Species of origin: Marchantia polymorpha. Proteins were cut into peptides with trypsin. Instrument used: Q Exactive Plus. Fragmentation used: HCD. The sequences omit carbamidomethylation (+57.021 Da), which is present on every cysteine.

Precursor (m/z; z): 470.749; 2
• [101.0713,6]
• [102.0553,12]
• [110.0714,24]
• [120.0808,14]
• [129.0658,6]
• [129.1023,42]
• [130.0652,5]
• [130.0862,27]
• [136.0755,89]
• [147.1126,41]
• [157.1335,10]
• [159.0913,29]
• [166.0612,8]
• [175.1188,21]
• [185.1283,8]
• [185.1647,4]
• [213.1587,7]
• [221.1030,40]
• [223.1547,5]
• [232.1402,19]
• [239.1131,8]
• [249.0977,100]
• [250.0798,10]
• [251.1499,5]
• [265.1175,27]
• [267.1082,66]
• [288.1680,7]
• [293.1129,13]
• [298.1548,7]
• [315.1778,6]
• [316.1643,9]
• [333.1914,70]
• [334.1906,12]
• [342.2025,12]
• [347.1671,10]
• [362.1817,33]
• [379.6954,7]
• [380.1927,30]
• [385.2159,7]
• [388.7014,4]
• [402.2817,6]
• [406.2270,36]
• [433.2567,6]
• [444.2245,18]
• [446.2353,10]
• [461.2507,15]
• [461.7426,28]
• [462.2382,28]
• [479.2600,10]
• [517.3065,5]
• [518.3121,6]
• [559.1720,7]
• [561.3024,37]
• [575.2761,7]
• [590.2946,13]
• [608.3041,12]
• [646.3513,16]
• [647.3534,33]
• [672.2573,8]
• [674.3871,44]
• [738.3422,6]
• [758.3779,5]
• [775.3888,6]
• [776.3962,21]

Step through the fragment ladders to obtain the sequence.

Precursor record: m/z 470.749 | charge 2+ | neutral mass 939.483 Da.

y series, read from the C-terminus, starting from water plus a proton (19.018):
y1 147.1126: +128.0948 = K
y2 333.1914: +186.0788 = W
y3 462.2382: +129.0468 = E
y4 561.3024: +99.0642 = V
y5 674.3871: +113.0847 = L/I
Taking the last y ion from MH+ leaves 266.10 = possibly E + H

The b-ion series, read from the N-terminus, with a start of 1.007 (one proton):
b2 267.1082: +266.1009 = possibly E + H
b3 380.1927: +113.0845 = L/I
b4 479.2600: +99.0673 = V
b5 608.3041: +129.0441 = E
MH+ - H2O - last b ion: 314.18 = possibly K + W

The steps fix [266.1009]LVEWK, where a mass stands for residues that they leave open. Read L as L or I.

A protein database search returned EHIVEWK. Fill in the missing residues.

EH weighs 266.102, for the gap of 266.1009.
Peptide mass: 939.481 Da (calculated).

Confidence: confident, 99%
Matched peaks:
102.06: a1
110.07: imm(H)
129.10: y1-H2O
130.09: y1-NH3
147.11: y1
159.09: imm(W)
185.16: int IV-CO
213.16: int IV
223.15: int HI-CO
239.11: a2
249.10: b2-H2O
251.15: int HI
267.11: b2
316.16: y2-NH3
333.19: y2
342.20: int IVE
362.18: b3-H2O
380.19: b3
406.23: y6++
444.22: y3-H2O
461.25: b4-H2O
461.74: precursor-H2O++
462.24: y3
479.26: b4
561.30: y4
590.29: b5-H2O
608.30: b5
674.39: y5